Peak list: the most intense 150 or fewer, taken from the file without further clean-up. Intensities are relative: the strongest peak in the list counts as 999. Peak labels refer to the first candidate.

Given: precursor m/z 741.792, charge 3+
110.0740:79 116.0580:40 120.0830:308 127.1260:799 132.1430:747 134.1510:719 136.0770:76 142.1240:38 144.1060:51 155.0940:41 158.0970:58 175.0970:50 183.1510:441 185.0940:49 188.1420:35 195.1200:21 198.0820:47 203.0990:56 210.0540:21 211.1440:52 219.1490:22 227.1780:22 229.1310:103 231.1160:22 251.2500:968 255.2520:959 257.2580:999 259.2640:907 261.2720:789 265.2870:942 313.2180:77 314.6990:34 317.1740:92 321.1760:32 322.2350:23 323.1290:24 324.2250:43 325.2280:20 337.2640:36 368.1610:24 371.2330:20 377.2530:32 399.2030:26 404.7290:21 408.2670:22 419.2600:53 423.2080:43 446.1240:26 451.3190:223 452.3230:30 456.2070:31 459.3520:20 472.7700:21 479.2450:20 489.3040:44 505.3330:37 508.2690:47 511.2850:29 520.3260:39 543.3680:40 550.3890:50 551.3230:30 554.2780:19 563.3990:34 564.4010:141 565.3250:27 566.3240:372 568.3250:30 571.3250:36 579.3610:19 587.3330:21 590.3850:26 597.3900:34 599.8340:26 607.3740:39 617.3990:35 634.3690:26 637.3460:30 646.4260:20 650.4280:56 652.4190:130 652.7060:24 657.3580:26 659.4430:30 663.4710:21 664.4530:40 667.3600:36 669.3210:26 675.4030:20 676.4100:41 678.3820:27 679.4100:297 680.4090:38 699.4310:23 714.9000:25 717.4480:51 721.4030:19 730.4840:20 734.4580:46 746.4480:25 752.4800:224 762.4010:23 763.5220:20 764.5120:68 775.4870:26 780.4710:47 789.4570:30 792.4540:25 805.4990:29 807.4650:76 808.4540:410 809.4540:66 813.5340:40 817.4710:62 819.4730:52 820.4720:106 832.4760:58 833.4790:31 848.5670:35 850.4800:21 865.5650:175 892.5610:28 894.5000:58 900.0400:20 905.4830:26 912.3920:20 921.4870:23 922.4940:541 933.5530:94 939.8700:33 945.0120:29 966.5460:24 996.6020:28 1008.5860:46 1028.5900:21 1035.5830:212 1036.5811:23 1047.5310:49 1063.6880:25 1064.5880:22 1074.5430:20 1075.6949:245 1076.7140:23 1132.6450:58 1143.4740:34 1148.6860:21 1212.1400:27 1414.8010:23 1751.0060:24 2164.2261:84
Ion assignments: 451.3190 y1, 564.4010 y2, 752.4800 y4, 865.5650 y5, 1075.6949 y7, 419.2600 b1, 566.3240 b2, 679.4100 b3, 808.4540 b4, 922.4940 b5, 1035.5830 b6, 734.4580 y4-18, 905.4830 b5-17, 894.5000 a5, 324.2250 int IIP, 120.0830 imm(F), 127.1260 reporter, 132.1430 reporter, 134.1510 reporter, 325.2280 int IIP isotope, 452.3230 y1 isotope, 680.4090 b3 isotope, 809.4540 b4 isotope, 1036.5811 b6 isotope
Putative peptide: [TMTpro]-NFIENIIPIITSLK[TMTpro], probability 0.99
Calculated monoisotopic mass: 2222.3535 Da | Explained intensity: 36% | Backbone bonds with an ion: 11 of 13

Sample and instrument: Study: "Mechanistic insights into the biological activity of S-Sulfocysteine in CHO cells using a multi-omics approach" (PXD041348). The sample was sourced from Cricetulus griseus. Experimental condition: run type: fraction series; strain: CHO-K1 GS; material: cells; extract: tryptic peptides, high pH reversed-phase fraction; fraction: fraction 4. Proteolytic enzyme: trypsin. The mass spectrometer was timsTOF Pro.